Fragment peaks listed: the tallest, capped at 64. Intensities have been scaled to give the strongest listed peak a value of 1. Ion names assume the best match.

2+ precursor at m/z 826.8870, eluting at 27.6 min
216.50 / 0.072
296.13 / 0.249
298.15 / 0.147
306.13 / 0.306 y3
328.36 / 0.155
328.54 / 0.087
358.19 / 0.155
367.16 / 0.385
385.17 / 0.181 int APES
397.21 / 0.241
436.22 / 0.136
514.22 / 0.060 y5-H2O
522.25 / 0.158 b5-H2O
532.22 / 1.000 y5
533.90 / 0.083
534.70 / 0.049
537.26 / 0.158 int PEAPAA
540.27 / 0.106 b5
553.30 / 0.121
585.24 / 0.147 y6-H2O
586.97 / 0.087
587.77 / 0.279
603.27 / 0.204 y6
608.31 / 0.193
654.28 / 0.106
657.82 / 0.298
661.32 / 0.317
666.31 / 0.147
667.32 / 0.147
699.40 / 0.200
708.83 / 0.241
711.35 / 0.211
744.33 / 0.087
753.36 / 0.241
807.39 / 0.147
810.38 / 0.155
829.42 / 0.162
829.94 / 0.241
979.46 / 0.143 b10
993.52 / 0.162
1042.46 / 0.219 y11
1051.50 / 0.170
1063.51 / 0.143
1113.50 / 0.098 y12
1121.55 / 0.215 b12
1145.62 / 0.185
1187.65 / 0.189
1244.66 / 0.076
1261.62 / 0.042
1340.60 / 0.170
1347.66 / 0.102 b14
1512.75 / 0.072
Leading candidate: ELAPEAPAAEAAPESAE [high, 85%]
Modified residues: none; Molecular formula: C70H109N17O29; Monoisotopic mass: 1651.7577 Da; Error: +1.1 ppm; Backbone bonds with an ion: 6 of 16; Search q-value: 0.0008; Source protein: Small ribosomal subunit protein uS2 (rpsB, B8GWS3); Species: Caulobacter vibrioides; Measured neutral mass: 1651.759 Da; Order not fixed by the main ion series: E1-E5, P7-E10, P13-E14, S15-E17

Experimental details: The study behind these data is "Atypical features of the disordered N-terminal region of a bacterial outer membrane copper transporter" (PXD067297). Taxon: Caulobacter vibrioides NA1000. Sample details: strain: NA1000; medium: PYE. The sample was digested using trypsin. For these measurements the instrument was timsTOF Pro.